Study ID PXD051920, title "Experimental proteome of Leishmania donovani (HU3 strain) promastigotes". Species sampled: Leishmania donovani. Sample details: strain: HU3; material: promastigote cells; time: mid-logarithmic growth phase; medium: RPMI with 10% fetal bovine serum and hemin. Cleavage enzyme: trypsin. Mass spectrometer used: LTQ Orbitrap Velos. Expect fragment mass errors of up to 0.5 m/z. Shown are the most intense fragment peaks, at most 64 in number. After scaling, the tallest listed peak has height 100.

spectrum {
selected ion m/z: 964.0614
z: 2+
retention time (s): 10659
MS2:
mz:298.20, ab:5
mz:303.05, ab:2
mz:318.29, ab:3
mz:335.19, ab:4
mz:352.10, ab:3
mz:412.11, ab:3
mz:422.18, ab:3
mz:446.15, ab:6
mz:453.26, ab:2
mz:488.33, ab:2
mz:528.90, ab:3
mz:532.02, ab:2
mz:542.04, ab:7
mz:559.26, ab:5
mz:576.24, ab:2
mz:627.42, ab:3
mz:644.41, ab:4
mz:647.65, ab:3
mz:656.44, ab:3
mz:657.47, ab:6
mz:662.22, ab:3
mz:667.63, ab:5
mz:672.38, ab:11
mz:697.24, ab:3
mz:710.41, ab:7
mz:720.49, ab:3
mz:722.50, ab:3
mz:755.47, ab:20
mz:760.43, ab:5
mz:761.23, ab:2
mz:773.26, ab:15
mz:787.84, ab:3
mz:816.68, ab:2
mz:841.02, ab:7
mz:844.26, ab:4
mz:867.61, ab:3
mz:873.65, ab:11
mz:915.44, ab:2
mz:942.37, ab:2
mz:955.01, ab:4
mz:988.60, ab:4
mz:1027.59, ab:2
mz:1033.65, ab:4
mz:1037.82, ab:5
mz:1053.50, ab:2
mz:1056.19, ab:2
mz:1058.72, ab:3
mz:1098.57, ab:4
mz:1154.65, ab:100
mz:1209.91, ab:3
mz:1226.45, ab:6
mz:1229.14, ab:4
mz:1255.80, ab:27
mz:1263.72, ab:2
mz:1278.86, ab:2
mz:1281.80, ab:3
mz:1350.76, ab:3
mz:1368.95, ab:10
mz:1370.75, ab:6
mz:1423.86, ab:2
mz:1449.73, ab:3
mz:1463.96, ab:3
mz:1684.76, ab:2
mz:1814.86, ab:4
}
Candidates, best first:
1) FVAQLLTPALIIAETNGR [0.99]
Mods: none; Precursor mass error: +7.5 ppm; Neutral mass: 1926.108 Da; Order not fixed by the main ion series: F1-V2, P8-L10, I12-A13, E14-R18
Identified fragments:
318.29  b3+
446.15  b4+
576.24  y5+
644.41  a6+
672.38  b6+
755.47  b7-H2O+
760.43  y7+
761.23  y7+ M+1
773.26  b7+
841.02  y16++
873.65  y8+
955.01  parent-H2O++
1154.65  y11+
1255.80  y12+
1263.72  b12-NH3+
1350.76  y13-H2O+
1368.95  y13+